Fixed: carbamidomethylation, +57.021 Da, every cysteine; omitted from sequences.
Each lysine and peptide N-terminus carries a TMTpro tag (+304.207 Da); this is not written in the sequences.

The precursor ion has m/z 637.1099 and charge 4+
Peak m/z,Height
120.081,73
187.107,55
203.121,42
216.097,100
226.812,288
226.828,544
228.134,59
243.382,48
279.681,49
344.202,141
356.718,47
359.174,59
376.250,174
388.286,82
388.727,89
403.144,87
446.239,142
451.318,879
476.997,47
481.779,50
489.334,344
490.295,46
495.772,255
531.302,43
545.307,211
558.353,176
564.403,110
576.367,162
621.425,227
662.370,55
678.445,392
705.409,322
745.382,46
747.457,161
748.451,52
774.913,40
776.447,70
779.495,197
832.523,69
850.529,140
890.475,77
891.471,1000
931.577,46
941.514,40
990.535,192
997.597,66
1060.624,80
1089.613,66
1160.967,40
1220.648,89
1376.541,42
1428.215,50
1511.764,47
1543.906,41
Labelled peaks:
451.318,y1
564.403,y2
621.425,y3
678.445,y4
779.495,y5
850.529,y6
997.597,y7
376.250,b1
489.334,b2
576.367,b3
705.409,b4
776.447,b5
891.471,b6
990.535,b7
1089.613,b8
1220.648,b9
832.523,y6-H2O
490.295,y7-H2O 2+
558.353,b3-H2O
748.451,a5
216.097,internal-NT
228.134,internal-LN
344.202,internal-VML
359.174,internal-MLN
403.144,internal-SEAD
120.081,imm. F
Shortlist:
1. AISEADVVMLNTFATGGLK	99%
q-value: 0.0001; Protein: Thymidylate kinase (tmk, Q6MP28); Taxon: Bdellovibrio bacteriovorus; Residues the ladder does not order: L10-T12

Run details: Sample species: Bdellovibrio bacteriovorus HD100. The sample: strain: HD100 and K-12 MG1655; material: cell pellet; genotype: wild type; medium: Ca/HEPES buffer. The protease here was trypsin. Data were collected on Orbitrap Fusion Lumos.